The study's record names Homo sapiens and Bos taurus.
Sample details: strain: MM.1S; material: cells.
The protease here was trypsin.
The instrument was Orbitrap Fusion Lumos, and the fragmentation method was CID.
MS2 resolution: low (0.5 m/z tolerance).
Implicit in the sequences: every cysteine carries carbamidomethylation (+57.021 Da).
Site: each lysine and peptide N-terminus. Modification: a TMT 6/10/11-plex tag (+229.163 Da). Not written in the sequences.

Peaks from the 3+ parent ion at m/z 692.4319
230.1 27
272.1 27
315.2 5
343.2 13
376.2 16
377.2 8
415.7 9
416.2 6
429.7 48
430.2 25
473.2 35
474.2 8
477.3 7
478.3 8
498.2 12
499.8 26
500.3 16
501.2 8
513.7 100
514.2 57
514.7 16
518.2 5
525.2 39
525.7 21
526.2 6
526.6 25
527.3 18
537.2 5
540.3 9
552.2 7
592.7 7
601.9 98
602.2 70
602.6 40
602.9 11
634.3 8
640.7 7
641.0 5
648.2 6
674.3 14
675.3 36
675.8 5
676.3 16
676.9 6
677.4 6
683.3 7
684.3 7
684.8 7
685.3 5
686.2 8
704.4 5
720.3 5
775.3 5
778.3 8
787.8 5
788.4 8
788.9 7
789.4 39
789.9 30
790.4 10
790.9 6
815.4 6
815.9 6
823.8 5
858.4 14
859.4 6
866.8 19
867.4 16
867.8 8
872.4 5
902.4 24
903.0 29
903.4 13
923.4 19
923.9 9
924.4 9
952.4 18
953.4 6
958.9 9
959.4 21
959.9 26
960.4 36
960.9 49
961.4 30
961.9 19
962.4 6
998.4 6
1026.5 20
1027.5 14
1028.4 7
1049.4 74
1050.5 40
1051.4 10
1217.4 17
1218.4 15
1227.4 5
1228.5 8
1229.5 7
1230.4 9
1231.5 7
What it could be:
#1 LSAKPAPPKPEPR, probability 0.90
Mods: only the fixed ones
Elemental formula: C87[13C]12H166N21[15N]3O23
Calculated mass: 2074.2871 Da
Share of listed intensity explained: 42%
Taxon: Homo sapiens
Measured neutral mass: 2074.274 Da
Peak identities: 272.1 [y2], 315.2 [a1], 343.2 [b1], 429.7 [b4++], 430.2 [b2], 473.2 [a3], 478.3 [b5++], 498.2 [y4], 513.7 [b6++], 525.2 [y7++], 601.9 [b8-H2O++ or b11+++], 788.4 [y10++], 789.4 [b9++], 858.4 [b4], 859.4 [b4 isotope], 866.8 [y12++], 903.0 [b11++], 952.4 [y6], 953.4 [y6 isotope], 1026.5 [b6], 1027.5 [b6 isotope], 1049.4 [y7], 1050.5 [y7 isotope], 1217.4 [y9], 1218.4 [y9 isotope]